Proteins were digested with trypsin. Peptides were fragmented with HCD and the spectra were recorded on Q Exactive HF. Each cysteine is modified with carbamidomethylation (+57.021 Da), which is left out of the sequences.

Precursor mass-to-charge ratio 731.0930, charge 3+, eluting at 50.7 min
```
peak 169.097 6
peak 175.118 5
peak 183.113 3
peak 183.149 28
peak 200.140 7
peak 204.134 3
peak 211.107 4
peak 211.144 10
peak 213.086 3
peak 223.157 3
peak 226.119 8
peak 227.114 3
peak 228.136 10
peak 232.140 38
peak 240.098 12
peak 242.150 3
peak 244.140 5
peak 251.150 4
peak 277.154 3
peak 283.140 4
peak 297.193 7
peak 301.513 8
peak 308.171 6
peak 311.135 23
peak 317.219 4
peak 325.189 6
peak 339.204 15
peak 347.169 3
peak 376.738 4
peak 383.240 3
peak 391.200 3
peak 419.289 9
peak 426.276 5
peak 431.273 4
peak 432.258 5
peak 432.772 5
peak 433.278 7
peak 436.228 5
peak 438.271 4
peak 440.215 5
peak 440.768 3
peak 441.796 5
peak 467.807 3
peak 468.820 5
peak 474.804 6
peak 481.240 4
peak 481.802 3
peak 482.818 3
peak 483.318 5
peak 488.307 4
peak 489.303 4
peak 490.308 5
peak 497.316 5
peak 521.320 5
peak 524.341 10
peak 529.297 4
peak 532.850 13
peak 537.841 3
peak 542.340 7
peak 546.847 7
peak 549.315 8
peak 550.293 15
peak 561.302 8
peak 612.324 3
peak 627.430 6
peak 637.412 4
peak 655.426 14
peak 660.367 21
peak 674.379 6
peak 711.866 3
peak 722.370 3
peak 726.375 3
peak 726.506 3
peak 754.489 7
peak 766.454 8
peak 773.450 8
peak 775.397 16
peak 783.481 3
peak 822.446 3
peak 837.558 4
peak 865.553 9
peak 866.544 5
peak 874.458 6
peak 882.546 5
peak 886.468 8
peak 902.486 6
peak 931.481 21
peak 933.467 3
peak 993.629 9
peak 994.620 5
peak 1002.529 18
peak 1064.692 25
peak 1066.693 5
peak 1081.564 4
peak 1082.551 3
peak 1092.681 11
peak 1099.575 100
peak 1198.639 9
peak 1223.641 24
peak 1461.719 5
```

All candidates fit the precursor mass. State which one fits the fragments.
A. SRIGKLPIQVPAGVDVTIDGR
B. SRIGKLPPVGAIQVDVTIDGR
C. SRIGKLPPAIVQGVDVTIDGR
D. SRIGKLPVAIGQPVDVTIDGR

It is A, SRIGKLPIQVPAGVDVTIDGR. Matched b and y ions stand at 23 for A, 14 for B, 13 for C and 17 for D.

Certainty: 99%
Matched peaks:
| m/z | ion |
|---|---|
| 169.097 | int PA |
| 175.118 | y1+ |
| 183.149 | int LP-CO |
| 200.140 | int QV-CO |
| 211.144 | int LP |
| 226.119 | int PAG |
| 227.114 | b2-NH3+ |
| 228.136 | int QV |
| 232.140 | y2+ |
| 242.150 | int IQ |
| 244.140 | b2+ |
| 325.189 | int QVP |
| 339.204 | int PIQ |
| 347.169 | y3+ |
| 376.738 | b7++ |
| 433.278 | b8++ |
| 438.271 | int PIQV |
| 440.215 | int PAGVD |
| 488.307 | b9-H2O++ |
| 497.316 | b9++ |
| 537.841 | b10-H2O++ |
| 542.340 | b5+ |
| 546.847 | b10++ |
| 550.293 | y11++ |
| 561.302 | y5+ |
| 627.430 | a6+ |
| 637.412 | b6-H2O+ |
| 655.426 | b6+ |
| 660.367 | y6+ |
| 766.454 | b15++ |
| 775.397 | y7+ |
| 865.553 | b8+ |
| 874.458 | y8+ |
| 931.481 | y9+ |
| 993.629 | b9+ |
| 1002.529 | y10+ |
| 1064.692 | a10+ |
| 1081.564 | y11-H2O+ |
| 1082.551 | y11-NH3+ |
| 1092.681 | b10+ |
| 1099.575 | y11+ |
| 1198.639 | y12+ |